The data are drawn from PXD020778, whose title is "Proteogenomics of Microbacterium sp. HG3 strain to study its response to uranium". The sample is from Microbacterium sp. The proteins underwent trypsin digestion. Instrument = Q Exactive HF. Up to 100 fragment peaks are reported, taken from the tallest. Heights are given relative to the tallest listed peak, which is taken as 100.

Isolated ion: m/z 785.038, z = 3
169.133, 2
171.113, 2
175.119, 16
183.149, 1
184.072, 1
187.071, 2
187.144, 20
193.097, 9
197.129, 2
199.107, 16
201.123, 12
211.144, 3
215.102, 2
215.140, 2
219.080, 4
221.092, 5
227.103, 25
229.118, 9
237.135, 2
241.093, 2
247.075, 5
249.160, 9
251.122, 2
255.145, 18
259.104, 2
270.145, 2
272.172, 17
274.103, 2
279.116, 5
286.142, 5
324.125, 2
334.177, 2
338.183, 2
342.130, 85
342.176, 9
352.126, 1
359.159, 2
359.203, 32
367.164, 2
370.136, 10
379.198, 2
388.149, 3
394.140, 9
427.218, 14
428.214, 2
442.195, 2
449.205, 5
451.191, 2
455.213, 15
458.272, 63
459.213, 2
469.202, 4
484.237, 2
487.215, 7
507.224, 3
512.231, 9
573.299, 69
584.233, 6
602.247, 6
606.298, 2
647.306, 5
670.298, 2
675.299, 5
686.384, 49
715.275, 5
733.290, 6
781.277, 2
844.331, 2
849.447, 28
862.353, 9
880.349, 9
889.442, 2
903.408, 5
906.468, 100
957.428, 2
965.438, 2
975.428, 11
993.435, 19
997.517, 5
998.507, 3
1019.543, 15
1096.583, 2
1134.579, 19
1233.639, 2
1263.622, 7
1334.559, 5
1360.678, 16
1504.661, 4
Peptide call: GGSGEVDMFLPEDIGYIDVSPR - 0.99
Calculated mass: 2352.0944 Da | Order not shown by the fragments: G1-G4, M8-F9
Peak labels: 175.119 [y(1)], 272.172 [y(2)], 359.203 [y(3)], 458.272 [y(4)], 573.299 [y(5)], 686.384 [y(6)], 849.447 [y(7)], 906.468 [y(8)], 1019.543 [y(9)], 1134.579 [y(10)], 1263.622 [y(11)], 1360.678 [y(12)], 259.104 [b(4)], 388.149 [b(5)], 487.215 [b(6)], 602.247 [b(7)], 880.349 [b(9)], 993.435 [b(10)], 1334.559 [b(13)], 1504.661 [b(15)], 255.145 [y(2)-NH3], 342.176 [y(3)-NH3], 889.442 [y(8)-NH3], 184.072 [b(3)-H2O], 241.093 [b(4)-H2O], 370.136 [b(5)-H2O], 469.202 [b(6)-H2O], 584.233 [b(7)-H2O], 715.275 [b(8)-H2O], 975.428 [b(10)-H2O], 965.438 [a(10)], 171.113 [internal IG], 183.149 [internal LP-CO], 187.071 [internal GE], 193.097 [internal GY-CO], 199.107 [internal PE-CO], 201.123 [internal EV-CO], 211.144 [internal LP], 215.102 [internal VD], 219.080 [internal DM-CO], 221.092 [internal GY], 227.103 [internal PE], 229.118 [internal EV], 247.075 [internal DM], 251.122 [internal MF-CO], 274.103 [internal SGE], 279.116 [internal MF], 286.142 [internal GEV], 334.177 [internal IGY], 342.130 [internal PED], 394.140 [internal DMF], 449.205 [internal DIGY], 455.213 [internal LPED], 507.224 [internal DMFL], 512.231 [internal PEDIG], 675.299 [internal PEDIGY]